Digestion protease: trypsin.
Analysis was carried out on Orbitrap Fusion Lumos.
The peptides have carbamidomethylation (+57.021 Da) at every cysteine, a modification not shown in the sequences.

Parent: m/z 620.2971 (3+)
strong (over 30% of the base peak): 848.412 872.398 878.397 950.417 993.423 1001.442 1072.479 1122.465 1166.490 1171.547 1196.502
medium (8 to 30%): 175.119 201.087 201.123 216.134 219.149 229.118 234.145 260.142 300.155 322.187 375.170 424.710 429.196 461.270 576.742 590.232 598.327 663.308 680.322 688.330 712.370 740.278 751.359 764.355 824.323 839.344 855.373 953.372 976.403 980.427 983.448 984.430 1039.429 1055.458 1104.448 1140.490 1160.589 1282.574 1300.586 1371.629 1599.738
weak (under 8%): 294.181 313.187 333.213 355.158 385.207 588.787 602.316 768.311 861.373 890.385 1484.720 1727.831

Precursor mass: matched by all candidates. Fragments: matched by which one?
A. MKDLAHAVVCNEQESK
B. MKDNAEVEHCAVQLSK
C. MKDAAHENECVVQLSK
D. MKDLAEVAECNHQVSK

Option D. Matched fragment ions of the b and y series: 9 for A, 6 for B, 6 for C and 17 for D.

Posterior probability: 99%
What each peak is:
* 216.134 = y2-H2O
* 234.145 = y2
* 260.142 = b2
* 300.155 = int(DLA)
* 333.213 = y3
* 375.170 = b3
* 429.196 = int(DLAE)
* 461.270 = y4
* 598.327 = y5
* 688.330 = b6
* 712.370 = y6
* 855.373 = y7-NH3
* 872.398 = y7
* 1001.442 = y8
* 1055.458 = y9-NH3
* 1072.479 = y9
* 1171.547 = y10
* 1282.574 = y11-H2O
* 1300.586 = y11
* 1371.629 = y12
* 1484.720 = y13
* 1599.738 = y14
* 1727.831 = y15